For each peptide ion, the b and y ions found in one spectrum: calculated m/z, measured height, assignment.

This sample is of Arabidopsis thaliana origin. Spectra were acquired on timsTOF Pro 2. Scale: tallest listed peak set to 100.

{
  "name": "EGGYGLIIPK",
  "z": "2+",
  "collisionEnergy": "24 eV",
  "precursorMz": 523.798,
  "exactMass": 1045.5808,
  "ions": {"244.166": [72, "y(2)+"],"357.250": [100, "y(3)+"],"470.334": [76, "y(4)+"],"583.418": [83, "y(5)+"],"640.439": [42, "y(6)+"],"803.430": [66, "b(8)+"],"860.524": [7, "y(8)+"]}
}

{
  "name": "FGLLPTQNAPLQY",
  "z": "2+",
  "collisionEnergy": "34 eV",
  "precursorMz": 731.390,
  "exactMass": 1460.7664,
  "ions": {"318.181": [84, "b(3)+"],"423.224": [38, "y(3)+"],"431.265": [23, "b(4)+"],"520.277": [100, "y(4)+"],"528.318": [28, "b(5)+"],"591.314": [48, "y(5)+"],"705.357": [33, "y(6)+"],"833.415": [41, "y(7)+"],"871.467": [33, "b(8)+"],"942.504": [34, "b(9)+"],"1031.516": [42, "y(9)+"],"1152.641": [22, "b(11)+"],"1280.700": [44, "b(12)+"]}
}

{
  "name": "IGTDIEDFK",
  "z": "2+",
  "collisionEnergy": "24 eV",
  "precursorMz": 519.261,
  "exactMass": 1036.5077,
  "ions": {"409.208": [69, "y(3)+"],"538.251": [82, "y(4)+"],"651.335": [80, "y(5)+"],"766.362": [79, "y(6)+"],"867.409": [100, "y(7)+"],"924.431": [84, "y(8)+"]}
}

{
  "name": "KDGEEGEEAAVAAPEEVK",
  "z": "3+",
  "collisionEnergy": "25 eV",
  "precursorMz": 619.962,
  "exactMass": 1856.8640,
  "ions": {"421.735": [41, "y(8)++"],"430.193": [42, "b(4)+"],"437.675": [38, "b(8)++"],"473.193": [49, "b(9)++"],"559.236": [23, "b(5)+"],"593.765": [31, "b(12)++"],"601.319": [48, "y(5)+"],"616.257": [29, "b(6)+"],"672.356": [100, "y(6)+"],"743.393": [59, "y(7)+"],"842.462": [17, "y(8)+"],"874.342": [28, "b(8)+"],"913.499": [32, "y(9)+"],"945.380": [22, "b(9)+"],"1016.417": [13, "b(10)+"],"1115.485": [3, "b(11)+"]}
}